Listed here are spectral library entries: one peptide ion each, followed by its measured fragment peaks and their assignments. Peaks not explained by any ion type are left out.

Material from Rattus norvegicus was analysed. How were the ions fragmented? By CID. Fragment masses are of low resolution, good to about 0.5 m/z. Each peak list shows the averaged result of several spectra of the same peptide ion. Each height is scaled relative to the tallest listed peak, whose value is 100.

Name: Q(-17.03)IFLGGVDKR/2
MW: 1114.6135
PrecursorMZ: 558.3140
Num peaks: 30
175.1 11 y1
285.2 3 y2-H2O
303.2 100 y2
316.2 5 y6²⁺
372.1 13 b3
372.9 13 y7²⁺
418.3 9 y3
419.3 1 y3 iso1
446.4 15 y8²⁺
485.1 11 b4
486.2 3 b4 iso1
514.3 3 a5
517.4 3 y4
542.2 16 b5
543.2 4 b5 iso1
549.5 11 precursor-H2O²⁺
574.3 12 y5
575.4 3 y5 iso1
599.2 21 b6
600.3 5 b6 iso1
614.4 2 y6-NH3
631.4 69 y6
632.4 16 y6 iso1
698.2 12 b7
699.2 3 b7 iso1
744.4 8 y7
745.5 3 y7 iso1
795.3 2 b8-H2O
813.2 5 b8
814.3 2 b8 iso1
Conf.: 0.99

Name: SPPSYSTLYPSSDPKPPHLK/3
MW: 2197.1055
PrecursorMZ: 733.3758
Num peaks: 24
514.0 3 b5-H2O
532.0 4 b5
591.2 8 y5
592.3 3 y5 iso1
601.8 9 y11²⁺
619.1 3 b6
672.2 35 y18³⁺
683.5 16 y12²⁺
704.6 23 y19³⁺
739.8 4 y13²⁺
790.5 12 y14²⁺
815.1 2 b8-H2O
816.2 16 y7
817.2 6 y7 iso1
834.2 24 y15²⁺
915.2 8 y16²⁺
959.0 12 y17²⁺
978.2 2 b9-H2O
996.3 3 b9
1007.6 100 y18²⁺
1026.3 2 b19²⁺
1202.4 7 y11
1203.5 7 y11 iso1
1382.3 6 b13
Conf.: 0.99

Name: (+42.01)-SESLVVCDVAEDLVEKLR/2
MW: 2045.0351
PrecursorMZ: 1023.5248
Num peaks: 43
328.0 29 b3-H2O
346.1 13 b3
416.3 7 y3
441.0 68 b4-H2O
459.0 42 b4
527.3 13 y4-H2O
545.0 6 y4
558.0 100 b5
586.3 10 y10²⁺
644.3 8 y5
657.2 44 b6
695.5 9 y12²⁺
740.4 6 y6-NH3
745.0 6 y13²⁺
757.5 22 y6
758.5 10 y6 iso1
760.2 17 b7
794.4 13 y14²⁺
872.5 29 y7
875.2 14 b8
894.5 12 y16²⁺
959.1 7 y17²⁺
1001.6 27 y8
1045.5 5 b10
1072.5 73 y9
1073.7 19 y9 iso1
1156.5 8 b11-H2O
1171.7 42 y10
1172.6 15 y10 iso1
1269.4 17 y11-NH3
1286.5 35 y11
1287.7 8 y11 iso1
1371.6 6 y12-H2O
1389.6 88 y12
1390.5 32 y12 iso1
1402.3 7 b13
1470.5 7 y13-H2O
1488.7 72 y13
1489.6 32 y13 iso1
1587.7 23 y14
1588.7 22 y14 iso1
1700.7 12 y15
1854.0 7 b17-H2O
Conf.: 0.99

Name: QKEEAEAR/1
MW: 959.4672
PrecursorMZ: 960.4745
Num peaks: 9
375.3 10 y3
386.1 24 b3
446.3 20 y4
497.2 4 b4-H2O
515.1 100 b4
568.3 4 b5-H2O
575.3 15 y5
586.2 100 b5
942.5 17 precursor-H2O
Conf.: 0.98

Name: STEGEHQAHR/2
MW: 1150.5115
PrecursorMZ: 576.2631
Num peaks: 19
175.1 4 y1
312.3 10 y2
383.3 13 y3
417.7 18 y7²⁺
473.3 18 y8-H2O²⁺
482.2 13 y8²⁺
493.4 4 y4-H2O
511.3 22 y4
512.4 4 y4 iso1
532.8 11 y9²⁺
567.5 100 precursor-H2O²⁺
623.4 3 b6-H2O
648.4 28 y5
649.3 9 y5 iso1
769.3 6 b7
777.5 3 y6
834.5 13 y7
835.4 5 y7 iso1
963.4 3 y8
Conf.: 0.99